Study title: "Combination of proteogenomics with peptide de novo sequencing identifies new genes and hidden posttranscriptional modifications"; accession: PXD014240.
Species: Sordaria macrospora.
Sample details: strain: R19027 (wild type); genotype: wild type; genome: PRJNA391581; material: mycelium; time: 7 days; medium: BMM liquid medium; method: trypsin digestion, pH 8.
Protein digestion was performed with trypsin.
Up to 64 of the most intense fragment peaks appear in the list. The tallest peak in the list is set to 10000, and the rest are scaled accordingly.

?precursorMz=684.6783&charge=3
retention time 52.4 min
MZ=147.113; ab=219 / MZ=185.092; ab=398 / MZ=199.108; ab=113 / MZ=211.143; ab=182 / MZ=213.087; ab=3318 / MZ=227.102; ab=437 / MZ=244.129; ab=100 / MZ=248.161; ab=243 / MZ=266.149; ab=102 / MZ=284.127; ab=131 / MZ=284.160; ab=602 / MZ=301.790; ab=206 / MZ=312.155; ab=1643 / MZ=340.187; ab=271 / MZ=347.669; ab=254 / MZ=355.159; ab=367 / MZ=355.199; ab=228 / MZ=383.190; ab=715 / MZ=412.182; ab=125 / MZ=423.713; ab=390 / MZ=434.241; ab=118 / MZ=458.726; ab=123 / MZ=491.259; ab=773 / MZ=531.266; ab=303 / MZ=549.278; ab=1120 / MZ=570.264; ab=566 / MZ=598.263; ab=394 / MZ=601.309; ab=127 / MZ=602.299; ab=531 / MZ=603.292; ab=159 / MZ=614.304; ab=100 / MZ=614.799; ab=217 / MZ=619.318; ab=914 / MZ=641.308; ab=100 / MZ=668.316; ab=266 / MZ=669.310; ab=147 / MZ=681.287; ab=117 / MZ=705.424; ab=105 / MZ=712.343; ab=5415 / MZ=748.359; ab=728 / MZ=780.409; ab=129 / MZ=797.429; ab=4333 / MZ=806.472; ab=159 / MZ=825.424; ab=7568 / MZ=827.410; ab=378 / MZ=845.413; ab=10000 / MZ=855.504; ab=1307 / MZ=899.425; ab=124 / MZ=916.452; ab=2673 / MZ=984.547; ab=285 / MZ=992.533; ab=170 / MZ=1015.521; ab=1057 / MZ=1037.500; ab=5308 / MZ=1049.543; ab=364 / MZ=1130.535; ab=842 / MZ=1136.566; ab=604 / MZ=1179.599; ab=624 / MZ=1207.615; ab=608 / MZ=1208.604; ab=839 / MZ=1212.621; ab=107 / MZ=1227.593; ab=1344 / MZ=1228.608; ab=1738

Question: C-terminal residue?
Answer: Lysine (K).

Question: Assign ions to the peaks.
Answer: 147.113 (y1 +K), 248.161 (y2 +T), 434.241 (y3 +W), 491.259 (y4 +G), 619.318 (y5 +Q), 748.359 (y6 +E), 845.413 (y7 +P), 916.452 (y8 +A), 458.726 (y8^2+), 1015.521 (y9 +V), 1130.535 (y10 +D), 1227.593 (y11 +P), 614.304 (y11^2+), 549.278 (b5), 712.343 (b6 +Y), 825.424 (b7 +L), 1037.500 (b9 +PD), 1136.566 (b10 +V), 1207.615 (b11 +A), 601.309 (y5-18), 602.299 (y5-17), 827.410 (y7-18), 899.425 (y8-17), 531.266 (b5-18), 347.669 (b6-18^2+), 797.429 (a7), 185.092 (int PD-28), 199.108 (int PE-28), 211.143 (int LP), 213.087 (int PD), 227.102 (int PE), 312.155 (int PDV), 355.159 (int PEQ), 383.190 (int PDVA), 412.182 (int PEQG), 598.263 (int PEQGW)

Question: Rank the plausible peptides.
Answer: RYGATYLPDVAPEQGWTK
Confidence in the match: 99%

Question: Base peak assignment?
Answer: The peak at m/z 845.413 is the ion y7, which here means the last 7 residues (PEQGWTK), charge 1+.